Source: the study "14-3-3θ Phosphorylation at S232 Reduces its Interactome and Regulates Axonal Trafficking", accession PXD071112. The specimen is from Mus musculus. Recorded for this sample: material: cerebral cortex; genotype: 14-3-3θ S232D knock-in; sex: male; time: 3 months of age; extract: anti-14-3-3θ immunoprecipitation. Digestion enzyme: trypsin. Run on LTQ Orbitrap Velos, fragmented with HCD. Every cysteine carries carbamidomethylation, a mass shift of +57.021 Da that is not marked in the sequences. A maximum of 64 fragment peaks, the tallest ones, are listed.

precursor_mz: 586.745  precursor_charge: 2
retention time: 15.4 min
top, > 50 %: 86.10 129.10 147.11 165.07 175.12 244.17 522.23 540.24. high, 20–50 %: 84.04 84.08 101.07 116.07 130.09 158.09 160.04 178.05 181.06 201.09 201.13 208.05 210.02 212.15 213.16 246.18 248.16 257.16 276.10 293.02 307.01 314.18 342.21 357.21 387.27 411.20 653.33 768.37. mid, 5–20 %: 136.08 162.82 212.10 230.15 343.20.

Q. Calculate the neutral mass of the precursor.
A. From (m/z − 1.00728) × 2 we get 1171.475 Da.

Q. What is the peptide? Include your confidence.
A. M(ox)QEDIEM(diox)TK (90%)

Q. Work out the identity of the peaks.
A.
* 84.04 = E-H2O immonium
* 84.08 = K-NH3 immonium
* 86.10 = L/I immonium
* 101.07 = Q immonium
* 129.10 = y1-H2O+
* 130.09 = y1-NH3+
* 147.11 = y1+
* 212.10 = b2-CH4SO+
* 230.15 = y2-H2O+
* 248.16 = y2+
* 276.10 = b2+
* 411.20 = y3+
* 522.23 = y4-H2O+
* 540.24 = y4+
* 653.33 = y5+

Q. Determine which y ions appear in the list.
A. y1, y2, y3, y4 and y5.

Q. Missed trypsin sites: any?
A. No missed sites.

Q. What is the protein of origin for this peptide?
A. Excitatory amino acid transporter 2 (Slc1a2, P43006), residues 509 to 517 (not unique: other genes encoding it, 2).

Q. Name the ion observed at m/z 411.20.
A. The peak at m/z 411.20 belongs to y3+, i.e. the last 3 residues (MTK), charge 1+.